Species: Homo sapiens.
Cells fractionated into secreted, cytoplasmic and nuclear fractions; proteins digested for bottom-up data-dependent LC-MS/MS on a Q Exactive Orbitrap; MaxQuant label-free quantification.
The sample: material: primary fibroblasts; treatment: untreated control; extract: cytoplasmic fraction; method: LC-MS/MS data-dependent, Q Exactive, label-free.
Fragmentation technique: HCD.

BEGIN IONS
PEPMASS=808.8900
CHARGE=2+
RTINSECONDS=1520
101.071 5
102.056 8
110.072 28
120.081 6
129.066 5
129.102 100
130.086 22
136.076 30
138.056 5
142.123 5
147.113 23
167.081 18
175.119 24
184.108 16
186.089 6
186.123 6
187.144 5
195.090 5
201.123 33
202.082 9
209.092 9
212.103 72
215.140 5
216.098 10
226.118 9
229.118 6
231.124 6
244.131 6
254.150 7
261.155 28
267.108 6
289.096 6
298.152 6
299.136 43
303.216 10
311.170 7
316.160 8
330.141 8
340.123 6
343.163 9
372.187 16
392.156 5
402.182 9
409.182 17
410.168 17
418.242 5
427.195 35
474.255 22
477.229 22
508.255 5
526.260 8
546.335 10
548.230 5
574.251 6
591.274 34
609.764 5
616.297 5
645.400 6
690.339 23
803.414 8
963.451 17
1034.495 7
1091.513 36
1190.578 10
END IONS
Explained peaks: [(147.113, "y1"), (261.155, "y2"), (477.229, "y4"), (591.274, "y5"), (690.339, "y6"), (803.414, "y7"), (963.451, "y8"), (1034.495, "y9"), (1091.513, "y10"), (1190.578, "y11"), (212.103, "b2"), (299.136, "b3"), (427.195, "b4"), (526.260, "b5"), (129.102, "y1-H2O"), (130.086, "y1-NH3"), (244.131, "y2-NH3"), (372.187, "y3-H2O"), (574.251, "y5-NH3"), (409.182, "b4-H2O"), (410.168, "b4-NH3"), (508.255, "b5-H2O"), (184.108, "a2"), (129.066, "internal GA"), (202.082, "internal NS"), (216.098, "internal SQ"), (289.096, "internal GAC(cam)"), (330.141, "internal NSQ"), (402.182, "internal GAC(cam)I"), (101.071, "immonium Q"), (102.056, "immonium E")]
Peptide call: PNSQVGAC(cam)IVNSENK (almost certain)
Formula: C65H109N21O25S
Calculated mass: 1615.7624 Da
Backbone bonds with an ion: 12 of 14
Protein match: Deoxycytidylate deaminase (DCTD, P32321)
Location: 33-47
Organism: Homo sapiens
Precursor neutral mass: 1615.765 Da